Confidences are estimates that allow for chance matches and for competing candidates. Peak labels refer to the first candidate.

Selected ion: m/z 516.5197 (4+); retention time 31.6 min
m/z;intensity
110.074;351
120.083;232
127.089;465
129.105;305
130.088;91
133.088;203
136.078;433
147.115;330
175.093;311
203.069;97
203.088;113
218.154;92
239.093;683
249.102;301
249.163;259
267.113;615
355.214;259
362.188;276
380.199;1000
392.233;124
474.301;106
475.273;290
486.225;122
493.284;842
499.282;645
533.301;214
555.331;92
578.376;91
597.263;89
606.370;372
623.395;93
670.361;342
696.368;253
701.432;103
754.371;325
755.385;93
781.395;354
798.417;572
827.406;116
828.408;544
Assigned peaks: 147.115 -> y1; 218.154 -> y2; 355.214 -> y3; 555.331 -> y5; 670.361 -> y6; 798.417 -> y7; 267.113 -> b2; 380.199 -> b3; 493.284 -> b4; 606.370 -> b5; 129.105 -> y1-18; 130.088 -> y1-17; 781.395 -> y7-17; 249.102 -> b2-18; 362.188 -> b3-18; 475.273 -> b4-18; 578.376 -> a5; 203.069 -> int. SD; 110.074 -> imm H
Proposed peptide: EHLLLQSDDTIQDSLHAK (confident, 99%)
Modifications: none | Elemental formula: C88H143N25O32 | Monoisotopic mass: 2062.0331 Da | Intensity explained: 55% | Backbone bonds with an ion: 10 of 17 | Organism: Homo sapiens | Precursor neutral mass: 2062.050 Da | Order not fixed by the main ion series: E1-H2, Q6-I11, S14-L15

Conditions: Species of origin: Homo sapiens. The proteins had been digested by trypsin. The data were collected using HCD fragmentation.